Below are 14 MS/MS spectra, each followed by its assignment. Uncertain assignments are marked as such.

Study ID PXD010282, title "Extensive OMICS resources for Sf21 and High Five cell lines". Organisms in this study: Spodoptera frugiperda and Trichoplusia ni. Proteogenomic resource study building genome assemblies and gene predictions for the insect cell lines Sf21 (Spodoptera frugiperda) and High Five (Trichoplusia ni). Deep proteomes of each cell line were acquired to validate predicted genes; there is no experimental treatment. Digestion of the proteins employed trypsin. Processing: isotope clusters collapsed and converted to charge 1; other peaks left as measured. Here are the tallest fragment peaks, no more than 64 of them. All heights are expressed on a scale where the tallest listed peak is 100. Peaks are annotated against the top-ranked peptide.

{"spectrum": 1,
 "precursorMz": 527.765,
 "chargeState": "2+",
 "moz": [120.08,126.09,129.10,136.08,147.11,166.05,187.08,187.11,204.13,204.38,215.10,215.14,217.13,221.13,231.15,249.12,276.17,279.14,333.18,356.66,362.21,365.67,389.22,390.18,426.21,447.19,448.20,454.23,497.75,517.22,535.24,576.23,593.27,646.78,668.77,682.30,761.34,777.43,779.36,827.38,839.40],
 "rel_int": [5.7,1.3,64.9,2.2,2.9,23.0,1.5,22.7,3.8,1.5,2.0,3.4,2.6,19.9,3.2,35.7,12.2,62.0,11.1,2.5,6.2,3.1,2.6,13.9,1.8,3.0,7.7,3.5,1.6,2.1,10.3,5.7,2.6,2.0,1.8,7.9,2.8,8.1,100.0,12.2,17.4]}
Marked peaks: nothing assigned
Candidates, best first: unknown

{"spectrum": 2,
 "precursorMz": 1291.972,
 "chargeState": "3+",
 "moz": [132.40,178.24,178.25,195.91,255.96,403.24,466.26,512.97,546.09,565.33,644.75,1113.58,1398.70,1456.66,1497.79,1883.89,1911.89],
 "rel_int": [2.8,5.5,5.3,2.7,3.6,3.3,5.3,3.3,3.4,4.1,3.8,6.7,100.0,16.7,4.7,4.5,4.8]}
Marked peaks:
- y10, 1113.58
- y13 +PST, 1398.70
- y14 +V, 1497.79
- b14, 1456.66
- b18, 1911.89
- internal-PSPLAV, 565.33
Candidates, best first:
1) VGNGPVDTREESNTPQETPSPLAVPSTPDLEVQTSPK 60%

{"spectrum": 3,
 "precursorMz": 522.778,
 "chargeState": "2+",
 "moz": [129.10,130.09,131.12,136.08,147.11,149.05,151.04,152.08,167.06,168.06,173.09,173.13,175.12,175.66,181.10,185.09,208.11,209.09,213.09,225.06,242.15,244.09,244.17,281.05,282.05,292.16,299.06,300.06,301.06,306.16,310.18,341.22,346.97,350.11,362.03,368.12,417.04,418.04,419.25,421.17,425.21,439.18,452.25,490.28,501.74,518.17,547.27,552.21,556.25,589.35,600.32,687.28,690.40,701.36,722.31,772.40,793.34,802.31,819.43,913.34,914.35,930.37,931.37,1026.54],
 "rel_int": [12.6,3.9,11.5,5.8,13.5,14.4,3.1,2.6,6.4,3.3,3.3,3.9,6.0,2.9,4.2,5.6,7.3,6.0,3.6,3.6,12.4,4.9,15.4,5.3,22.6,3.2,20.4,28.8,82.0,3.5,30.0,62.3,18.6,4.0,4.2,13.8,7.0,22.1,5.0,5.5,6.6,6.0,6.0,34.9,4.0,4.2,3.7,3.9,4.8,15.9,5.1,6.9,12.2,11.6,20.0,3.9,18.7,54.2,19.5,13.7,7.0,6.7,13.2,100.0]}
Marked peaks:
- y1 +R, 175.12
- y2 +M, 306.16
- y3 +L, 419.25
- y4 +A, 490.28
- y5 +V, 589.35
- y6 +T, 690.40
- y7 +E, 819.43
- b2-H2O, 208.11
- b2-NH3, 209.09
- b4-NH3, 439.18
Candidates, best first:
1) QPETVALMR 90%
Calculated monoisotopic mass: 1043.5434 Da | Cleavages seen: 7 of 8

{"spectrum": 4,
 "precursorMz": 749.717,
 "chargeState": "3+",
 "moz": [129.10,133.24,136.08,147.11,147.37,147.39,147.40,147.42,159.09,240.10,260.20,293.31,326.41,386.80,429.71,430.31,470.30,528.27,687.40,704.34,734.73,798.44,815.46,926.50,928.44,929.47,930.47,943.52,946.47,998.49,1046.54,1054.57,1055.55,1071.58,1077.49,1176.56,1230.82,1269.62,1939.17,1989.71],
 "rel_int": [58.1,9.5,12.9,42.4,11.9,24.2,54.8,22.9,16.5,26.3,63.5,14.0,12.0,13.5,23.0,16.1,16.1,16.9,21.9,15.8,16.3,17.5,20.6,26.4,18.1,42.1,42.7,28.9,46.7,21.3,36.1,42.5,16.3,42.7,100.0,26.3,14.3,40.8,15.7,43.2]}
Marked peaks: nothing assigned
Candidates, best first: no reliable match

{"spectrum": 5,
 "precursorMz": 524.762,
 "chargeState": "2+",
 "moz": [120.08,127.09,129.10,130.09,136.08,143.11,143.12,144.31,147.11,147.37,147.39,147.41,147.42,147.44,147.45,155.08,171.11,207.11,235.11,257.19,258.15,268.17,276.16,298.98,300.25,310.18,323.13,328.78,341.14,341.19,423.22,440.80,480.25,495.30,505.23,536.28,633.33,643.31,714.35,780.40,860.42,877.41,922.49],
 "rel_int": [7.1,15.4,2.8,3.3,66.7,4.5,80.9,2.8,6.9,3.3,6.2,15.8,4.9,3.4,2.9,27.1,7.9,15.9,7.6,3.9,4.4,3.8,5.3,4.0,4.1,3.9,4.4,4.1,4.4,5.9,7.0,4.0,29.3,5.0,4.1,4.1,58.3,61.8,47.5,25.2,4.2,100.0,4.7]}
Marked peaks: nothing assigned
Candidates, best first: unidentified

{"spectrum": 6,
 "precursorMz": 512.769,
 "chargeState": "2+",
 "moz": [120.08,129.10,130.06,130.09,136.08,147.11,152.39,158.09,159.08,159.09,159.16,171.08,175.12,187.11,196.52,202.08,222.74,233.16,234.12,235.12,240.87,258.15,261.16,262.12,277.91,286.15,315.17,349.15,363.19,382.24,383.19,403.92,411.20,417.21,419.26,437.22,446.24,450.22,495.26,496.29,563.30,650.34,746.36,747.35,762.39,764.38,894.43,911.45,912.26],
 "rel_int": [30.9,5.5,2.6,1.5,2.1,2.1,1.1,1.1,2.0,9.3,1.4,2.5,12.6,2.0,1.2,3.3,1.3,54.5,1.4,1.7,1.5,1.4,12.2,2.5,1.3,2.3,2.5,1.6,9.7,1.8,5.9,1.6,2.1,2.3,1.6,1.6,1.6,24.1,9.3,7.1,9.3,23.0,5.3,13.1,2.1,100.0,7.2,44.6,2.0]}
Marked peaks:
- y1 +K, 147.11
- y3 +SE, 363.19
- y4 +S, 450.22
- y5 +I, 563.30
- y6 +S, 650.34
- y7 +N, 764.38
- y8 +F, 911.45
- b2 +LF, 261.16
- y1-H2O, 129.10
- y1-NH3, 130.09
- y2-H2O, 258.15
- y7-H2O, 746.36
- y7-NH3, 747.35
- y8-NH3, 894.43
- a2, 233.16
- internal-NS, 202.08
- internal-FN-CO, 234.12
- internal-FN, 262.12
- internal-NSI, 315.17
- internal-FNS, 349.15
- imm F, 120.08
Candidates, best first:
1) LFNSISSEK 99%
Calculated monoisotopic mass: 1023.5237 Da | Cleavages seen: 7 of 8 | From protein: Translin-associated factor X-interacting protein 1-like (LOC113505361, A0A7E5WU74) | Position in protein: 244-252 | Taxon: Trichoplusia ni

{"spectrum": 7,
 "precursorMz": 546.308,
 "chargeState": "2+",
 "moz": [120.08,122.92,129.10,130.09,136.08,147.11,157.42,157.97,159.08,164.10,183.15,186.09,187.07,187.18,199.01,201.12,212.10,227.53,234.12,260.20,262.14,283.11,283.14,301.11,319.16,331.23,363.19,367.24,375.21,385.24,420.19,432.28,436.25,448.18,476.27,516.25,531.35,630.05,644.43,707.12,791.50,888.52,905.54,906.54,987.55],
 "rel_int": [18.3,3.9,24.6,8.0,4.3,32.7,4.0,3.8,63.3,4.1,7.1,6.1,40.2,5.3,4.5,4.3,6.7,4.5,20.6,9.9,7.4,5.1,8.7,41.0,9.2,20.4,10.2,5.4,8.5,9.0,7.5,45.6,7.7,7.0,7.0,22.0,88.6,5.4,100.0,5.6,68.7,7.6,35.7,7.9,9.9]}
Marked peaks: nothing assigned
Candidates, best first: unassigned

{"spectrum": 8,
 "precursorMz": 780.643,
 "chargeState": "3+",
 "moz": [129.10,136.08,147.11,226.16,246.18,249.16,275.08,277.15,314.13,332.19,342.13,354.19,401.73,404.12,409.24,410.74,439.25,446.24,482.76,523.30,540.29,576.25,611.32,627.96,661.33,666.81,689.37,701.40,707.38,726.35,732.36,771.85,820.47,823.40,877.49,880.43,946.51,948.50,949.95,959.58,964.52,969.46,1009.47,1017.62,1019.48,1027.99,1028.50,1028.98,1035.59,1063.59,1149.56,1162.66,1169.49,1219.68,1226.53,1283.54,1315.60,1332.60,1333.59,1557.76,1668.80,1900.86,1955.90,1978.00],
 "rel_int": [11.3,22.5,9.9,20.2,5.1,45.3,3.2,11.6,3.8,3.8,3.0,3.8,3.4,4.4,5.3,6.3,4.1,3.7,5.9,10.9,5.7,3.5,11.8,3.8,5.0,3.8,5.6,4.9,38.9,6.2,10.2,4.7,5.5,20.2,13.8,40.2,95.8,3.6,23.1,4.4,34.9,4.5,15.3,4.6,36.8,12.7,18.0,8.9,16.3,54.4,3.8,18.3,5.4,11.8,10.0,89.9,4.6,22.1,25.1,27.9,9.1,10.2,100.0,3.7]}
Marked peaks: nothing assigned
Candidates, best first: no reliable match

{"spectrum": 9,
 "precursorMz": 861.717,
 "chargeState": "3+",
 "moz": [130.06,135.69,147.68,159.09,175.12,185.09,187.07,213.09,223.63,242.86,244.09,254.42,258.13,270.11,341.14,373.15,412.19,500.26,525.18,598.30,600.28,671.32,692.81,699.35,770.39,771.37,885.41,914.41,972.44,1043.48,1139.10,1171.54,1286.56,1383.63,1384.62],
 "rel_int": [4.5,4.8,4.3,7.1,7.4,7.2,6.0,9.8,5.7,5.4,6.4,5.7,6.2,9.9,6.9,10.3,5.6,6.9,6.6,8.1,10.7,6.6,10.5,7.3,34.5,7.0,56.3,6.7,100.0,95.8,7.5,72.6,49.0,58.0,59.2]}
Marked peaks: nothing assigned
Candidates, best first: unassigned

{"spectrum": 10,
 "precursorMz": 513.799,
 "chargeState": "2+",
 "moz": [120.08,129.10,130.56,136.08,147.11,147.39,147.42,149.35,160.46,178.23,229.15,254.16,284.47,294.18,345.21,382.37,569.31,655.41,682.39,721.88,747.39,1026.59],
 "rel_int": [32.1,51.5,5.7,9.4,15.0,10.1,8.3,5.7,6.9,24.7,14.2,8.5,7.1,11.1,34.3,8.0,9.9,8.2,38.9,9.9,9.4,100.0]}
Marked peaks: nothing assigned
Candidates, best first: not identified

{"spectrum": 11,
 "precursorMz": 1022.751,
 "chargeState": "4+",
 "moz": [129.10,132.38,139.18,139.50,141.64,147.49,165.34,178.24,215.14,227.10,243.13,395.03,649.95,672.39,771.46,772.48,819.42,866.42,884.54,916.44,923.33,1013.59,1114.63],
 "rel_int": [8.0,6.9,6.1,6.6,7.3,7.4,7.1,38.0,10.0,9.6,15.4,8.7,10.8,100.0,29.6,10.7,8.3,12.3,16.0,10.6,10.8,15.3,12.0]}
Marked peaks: nothing assigned
Candidates, best first: unknown

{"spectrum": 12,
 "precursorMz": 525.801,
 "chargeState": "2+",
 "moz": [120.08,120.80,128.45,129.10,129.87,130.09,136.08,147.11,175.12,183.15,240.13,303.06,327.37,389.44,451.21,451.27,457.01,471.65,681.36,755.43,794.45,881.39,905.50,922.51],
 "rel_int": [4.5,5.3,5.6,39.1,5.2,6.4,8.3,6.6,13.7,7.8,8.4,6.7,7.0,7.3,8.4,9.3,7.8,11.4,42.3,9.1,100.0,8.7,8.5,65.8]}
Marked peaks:
- y1 +R, 175.12
- y3 +YI, 451.27
- y5 +TE, 681.36
- y6 +L, 794.45
- y7 +Q, 922.51
- b2-NH3, 240.13
- imm Y, 136.08
Candidates, best first:
1) KQLTEYIR 95%
Calculated monoisotopic mass: 1049.5869 Da | Cleavages seen: 5 of 7 | From protein: Activator of 90 kDa heat shock protein ATPase homolog 1 (LOC113505311, A0A7E5WT38) | Position in protein: 148-155 | Taxon: Trichoplusia ni

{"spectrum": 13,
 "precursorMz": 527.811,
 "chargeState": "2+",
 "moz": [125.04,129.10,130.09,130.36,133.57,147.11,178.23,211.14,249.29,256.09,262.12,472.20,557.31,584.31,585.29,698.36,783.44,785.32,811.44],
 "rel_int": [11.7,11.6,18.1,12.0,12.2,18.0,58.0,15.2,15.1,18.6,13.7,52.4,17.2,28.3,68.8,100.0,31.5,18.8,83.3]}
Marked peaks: nothing assigned
Candidates, best first: no reliable match

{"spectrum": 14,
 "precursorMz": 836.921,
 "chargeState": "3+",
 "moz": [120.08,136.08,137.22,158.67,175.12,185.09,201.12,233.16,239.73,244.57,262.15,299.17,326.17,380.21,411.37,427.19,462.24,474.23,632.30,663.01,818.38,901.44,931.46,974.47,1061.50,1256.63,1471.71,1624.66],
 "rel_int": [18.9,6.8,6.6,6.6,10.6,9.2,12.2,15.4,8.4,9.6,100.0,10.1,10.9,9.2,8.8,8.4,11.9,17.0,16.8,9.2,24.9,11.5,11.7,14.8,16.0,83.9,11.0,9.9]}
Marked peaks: nothing assigned
Candidates, best first: none found